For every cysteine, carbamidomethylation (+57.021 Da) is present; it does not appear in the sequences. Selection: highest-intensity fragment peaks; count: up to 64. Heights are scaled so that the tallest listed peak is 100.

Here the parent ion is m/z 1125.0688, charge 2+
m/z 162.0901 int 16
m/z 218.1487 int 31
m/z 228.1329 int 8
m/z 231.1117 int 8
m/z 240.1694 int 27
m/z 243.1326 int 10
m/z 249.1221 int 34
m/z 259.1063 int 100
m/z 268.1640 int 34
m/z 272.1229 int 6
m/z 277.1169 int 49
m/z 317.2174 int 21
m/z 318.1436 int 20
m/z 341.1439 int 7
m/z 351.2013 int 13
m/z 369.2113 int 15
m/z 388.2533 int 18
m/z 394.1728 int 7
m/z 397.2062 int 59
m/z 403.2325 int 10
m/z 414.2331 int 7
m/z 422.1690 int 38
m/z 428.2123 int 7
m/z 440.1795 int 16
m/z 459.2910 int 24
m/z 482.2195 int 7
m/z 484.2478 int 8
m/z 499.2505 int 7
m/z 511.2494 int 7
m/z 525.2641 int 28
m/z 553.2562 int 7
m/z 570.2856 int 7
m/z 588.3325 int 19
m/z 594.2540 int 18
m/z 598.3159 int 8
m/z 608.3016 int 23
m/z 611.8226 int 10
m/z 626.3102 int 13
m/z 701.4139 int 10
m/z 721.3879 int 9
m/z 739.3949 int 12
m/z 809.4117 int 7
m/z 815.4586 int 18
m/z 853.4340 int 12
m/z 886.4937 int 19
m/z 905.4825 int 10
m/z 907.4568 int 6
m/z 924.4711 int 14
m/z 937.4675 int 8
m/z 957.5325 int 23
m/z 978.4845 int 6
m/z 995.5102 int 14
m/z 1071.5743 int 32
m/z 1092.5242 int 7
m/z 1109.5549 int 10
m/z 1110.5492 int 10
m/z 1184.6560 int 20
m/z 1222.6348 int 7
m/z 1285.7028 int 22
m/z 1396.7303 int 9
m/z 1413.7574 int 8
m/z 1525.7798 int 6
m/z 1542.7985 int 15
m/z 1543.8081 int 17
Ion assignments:
y2 +AK 218.15
y3 +V 317.22
y4 +A 388.25
y5 +A 459.29
y6 +E 588.33
y7 +L 701.41
y8 +N 815.46
y9 +A 886.49
y10 +A 957.53
y11 +N 1071.57
y12 +L 1184.66
y13 +T 1285.70
y14 +Q 1413.76
y15 +E 1542.80
y18^2 +PGI 905.48
b2 +[Delta:H(2)C(2)]-YS 277.12
b3 +Y 440.18
b5 +PG 594.25
y14-NH3 1396.73
y15-NH3 1525.78
b2-H2O 259.11
b3-H2O 422.17
a1 162.09
a2 249.12
internal-LN 228.13
internal-IE 243.13
internal-PGI 268.16
internal-EAA 272.12
internal-YPG 318.14
internal-PGIE 397.21
internal-GIEQ 428.21
internal-PGIEQ 525.26
internal-PGIEQT 626.31
y15+i 1543.81
Call: [Delta:H(2)C(2)]-YSYPGIEQTLNAANLEAAVAK
ID confidence: fairly high
Error: -6.5 ppm | Share of listed intensity explained: 72%

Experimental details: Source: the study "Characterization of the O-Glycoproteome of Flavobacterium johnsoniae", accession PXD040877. The sample was prepared from Flavobacterium johnsoniae UW101. Conditions of this sample: strain: UW101; material: soluble fraction; extract: SDS-PAGE gel bands, trypsin digest. The peptides come from proteins digested with trypsin. Acquisition was done on Orbitrap Fusion Lumos.